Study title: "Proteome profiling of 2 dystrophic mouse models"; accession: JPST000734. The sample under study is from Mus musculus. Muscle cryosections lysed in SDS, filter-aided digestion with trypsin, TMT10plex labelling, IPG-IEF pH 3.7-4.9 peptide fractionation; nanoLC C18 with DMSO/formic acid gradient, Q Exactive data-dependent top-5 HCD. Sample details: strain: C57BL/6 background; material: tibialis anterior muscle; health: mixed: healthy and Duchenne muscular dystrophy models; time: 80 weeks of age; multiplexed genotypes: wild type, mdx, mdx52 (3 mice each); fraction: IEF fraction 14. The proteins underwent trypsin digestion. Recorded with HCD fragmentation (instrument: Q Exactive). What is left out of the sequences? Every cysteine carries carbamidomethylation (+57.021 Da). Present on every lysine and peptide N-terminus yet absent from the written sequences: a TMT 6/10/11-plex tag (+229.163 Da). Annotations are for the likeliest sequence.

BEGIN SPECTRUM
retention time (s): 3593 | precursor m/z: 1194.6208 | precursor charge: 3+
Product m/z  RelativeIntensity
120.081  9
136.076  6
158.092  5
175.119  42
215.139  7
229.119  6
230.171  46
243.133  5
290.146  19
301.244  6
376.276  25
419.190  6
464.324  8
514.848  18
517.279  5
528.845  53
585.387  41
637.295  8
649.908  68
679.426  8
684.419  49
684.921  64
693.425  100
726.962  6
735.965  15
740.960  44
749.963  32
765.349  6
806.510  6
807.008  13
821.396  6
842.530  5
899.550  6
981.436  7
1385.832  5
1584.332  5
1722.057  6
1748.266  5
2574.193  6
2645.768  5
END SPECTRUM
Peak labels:
- y1+ +R, 175.119
- y2+ +D, 290.146
- y3+ +E, 419.190
- y5+ +AF, 637.295
- y6+ +Q, 765.349
- y8+ +TD, 981.436
- b4++, 464.324
- b5++ +E, 528.845
- b6++ +L, 585.387
- b7++ +E, 649.908
- b8+ +S, 1385.832
- b8++, 693.425
- b9++ +L, 749.963
- b10++ +I, 806.510
- y1-NH3+, 158.092
- b8-H2O++, 684.419
- b9-H2O++, 740.960
- a1+, 301.244
- int EL-CO, 215.139
- int EL, 243.133
- imm(F), 120.081
- cleaved tag, 230.171
- b8-H2O++ iso1, 684.921
Candidate: VKLQELESLIANLGTGDDM[Oxidation]VTDQAFEDR
Estimated probability: 90%
Other possibilities: none
Bond coverage: 13 of 27
From protein: Laminin subunit gamma-1 (Lamc1, P02468)
Organism: Mus musculus
Residues whose order the peaks leave open: V1-Q4, A11-V20, T21-D22, A24-F25